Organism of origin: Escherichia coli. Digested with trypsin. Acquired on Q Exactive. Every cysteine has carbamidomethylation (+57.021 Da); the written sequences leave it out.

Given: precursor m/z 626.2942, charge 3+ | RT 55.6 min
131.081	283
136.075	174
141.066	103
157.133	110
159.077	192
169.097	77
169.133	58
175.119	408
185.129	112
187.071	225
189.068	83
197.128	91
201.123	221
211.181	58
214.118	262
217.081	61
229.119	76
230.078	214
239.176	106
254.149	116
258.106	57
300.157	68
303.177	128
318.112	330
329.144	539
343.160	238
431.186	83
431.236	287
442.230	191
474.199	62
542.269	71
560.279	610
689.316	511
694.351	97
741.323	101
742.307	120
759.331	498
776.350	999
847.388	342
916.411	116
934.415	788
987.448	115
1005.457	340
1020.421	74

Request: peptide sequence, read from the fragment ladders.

The precursor ion (m/z 626.2942, charge 3+) has a neutral mass of 1875.861 Da.

The y series is read from the C-terminus and starts from water plus a proton (19.018):
y1 175.119: +156.101 = R
y2 303.177: +128.058 = Q
y3 431.236: +128.059 = Q
y4 560.279: +129.043 = E
y5 689.316: +129.037 = E
y6 776.350: +87.034 = S
y7 847.388: +71.038 = A
y8 934.415: +87.027 = S
y9 1005.457: +71.042 = A
Interval from the last y ion to the full peptide (MH+): 871.41 = a gap of unknown composition

b series (read from the N-terminus; start 1.007, a proton):
b2 214.118: +213.111 = perhaps G + R, or N + V (order unknown)
b3 329.144: +115.026 = D
b4 442.230: +113.086 = L/I
b? 759.331: +317.101 = perhaps M + W (order unknown)

From b 759.331, y 1005.457 and the neutral mass: 113.09 = L/I

Reading, N- to C-terminus: {213.111}DL{317.101}LASASEEQQR (unresolved stretches are given as masses). Read L as L or I.

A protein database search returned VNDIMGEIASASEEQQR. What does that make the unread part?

VN weighs 213.111, for the gap of 213.111.
MGE weighs 317.105, for the gap of 317.101.
Total: 1875.863 Da calculated, 1875.861 Da from the precursor.

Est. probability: 99%
Peaks accounted for: {"int. AS-CO": 131.081, "int. AS-H2O": 141.066, "int. IA-CO": 157.133, "int. AS": 159.077, "y1": 175.119, "int. IA": 185.129, "int. GE": 187.071, "int. MG": 189.068, "int. DI-CO": 201.123, "b2": 214.118, "int. SE": 217.081, "int. DI": 229.119, "int. ND": 230.078, "int. EQ": 258.106, "int. GEI": 300.157, "y2": 303.177, "int. MGE": 318.112, "b3": 329.144, "int. NDI": 343.160, "y3": 431.236, "b4": 442.230, "int. NDIM": 474.199, "y4-H2O": 542.269, "y4": 560.279, "y5": 689.316, "b7-H2O": 741.323, "b7-NH3": 742.307, "b7": 759.331, "y6": 776.350, "y7": 847.388, "y8-H2O": 916.411, "y8": 934.415, "y9-H2O": 987.448, "y9": 1005.457}